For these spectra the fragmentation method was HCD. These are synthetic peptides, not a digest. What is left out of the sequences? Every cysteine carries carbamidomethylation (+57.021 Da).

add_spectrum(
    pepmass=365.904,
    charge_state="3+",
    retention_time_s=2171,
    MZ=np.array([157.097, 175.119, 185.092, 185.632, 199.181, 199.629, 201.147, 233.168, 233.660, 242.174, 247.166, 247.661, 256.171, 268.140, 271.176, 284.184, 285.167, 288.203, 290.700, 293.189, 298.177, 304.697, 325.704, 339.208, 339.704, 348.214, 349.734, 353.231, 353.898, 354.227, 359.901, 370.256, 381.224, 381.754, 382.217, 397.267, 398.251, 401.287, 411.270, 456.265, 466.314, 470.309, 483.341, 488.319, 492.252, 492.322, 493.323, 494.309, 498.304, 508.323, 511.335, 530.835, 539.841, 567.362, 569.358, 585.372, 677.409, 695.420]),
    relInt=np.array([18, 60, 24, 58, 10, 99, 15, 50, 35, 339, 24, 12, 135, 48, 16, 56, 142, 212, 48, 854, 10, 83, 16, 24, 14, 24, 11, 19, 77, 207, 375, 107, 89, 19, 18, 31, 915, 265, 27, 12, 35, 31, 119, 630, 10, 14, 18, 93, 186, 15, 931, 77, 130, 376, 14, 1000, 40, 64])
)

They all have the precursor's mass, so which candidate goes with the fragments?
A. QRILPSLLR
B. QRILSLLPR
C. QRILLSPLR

QRILPSLLR, labeled A. The counts of b and y ions that match are 16 for A, 9 for B and 10 for C.

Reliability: 0.99
Marked peaks: y1 = 175.119, y2 = 288.203, y3 = 401.287, y3(2+) = 201.147, y4 = 488.319, y5 = 585.372, y5(2+) = 293.189, y6(2+) = 349.734, b2 = 285.167, b3 = 398.251, b3(2+) = 199.629, b4 = 511.335, b4(2+) = 256.171, b5(2+) = 304.697, b6 = 695.420, b6(2+) = 348.214, y2-NH3 = 271.176, y4-H2O = 470.309, y5-H2O = 567.362, y5-H2O(2+) = 284.184, y7-H2O(2+) = 397.267, b2-NH3 = 268.140, b3-NH3 = 381.224, b4-H2O = 493.323, b4-NH3 = 494.309, b4-H2O(2+) = 247.166, b6-H2O = 677.409, b6-H2O(2+) = 339.208, b6-NH3(2+) = 339.704, a3 = 370.256, a4 = 483.341, prec-H2O(3+) = 359.901, int PS-CO = 157.097, int PS = 185.092, int LPS = 298.177